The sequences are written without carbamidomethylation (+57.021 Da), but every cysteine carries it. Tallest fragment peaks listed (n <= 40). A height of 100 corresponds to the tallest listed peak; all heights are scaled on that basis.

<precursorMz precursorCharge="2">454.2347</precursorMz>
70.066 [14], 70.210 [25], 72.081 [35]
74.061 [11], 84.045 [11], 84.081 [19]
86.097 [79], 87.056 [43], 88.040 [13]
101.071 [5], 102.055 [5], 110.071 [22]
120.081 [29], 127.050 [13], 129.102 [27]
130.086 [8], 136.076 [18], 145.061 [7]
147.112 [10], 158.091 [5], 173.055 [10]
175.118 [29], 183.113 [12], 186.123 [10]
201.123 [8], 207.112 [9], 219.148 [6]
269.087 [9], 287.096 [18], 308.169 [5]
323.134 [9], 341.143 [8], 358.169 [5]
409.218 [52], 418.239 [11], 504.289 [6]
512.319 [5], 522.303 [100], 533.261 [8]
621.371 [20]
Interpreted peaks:
72.081 immonium V
86.097 immonium L/I
87.056 immonium N
88.040 immonium D
120.081 immonium F
145.061 a2
158.091 y1-NH3
173.055 b2
175.118 y1
183.113 internal IS-H2O
201.123 internal IS
269.087 b3-H2O
287.096 b3
409.218 y3
504.289 y4-H2O
522.303 y4
621.371 y5
Likeliest peptide: GDNVISFR
Certainty: secure, 99%
Modifications: none; Theoretical neutral mass: 906.4559 Da; Mass error: -1.2 ppm; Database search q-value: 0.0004; Taxon: Flavobacterium johnsoniae; Stretches of unproven order: G1-D2, S6-F7

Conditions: Species sampled: Flavobacterium johnsoniae. Sample details: strain: CJ1827 (streptomycin-resistant derivative of ATCC 17061); material: cell lysate; medium: Casitone Yeast Extract (CYE); extract: anti-GFP co-immunoprecipitation after DSSO cross-linking. Digestion: trypsin. For these measurements the instrument was Q Exactive Plus. Processing: isotope clusters collapsed and converted to charge 1; other peaks left as measured.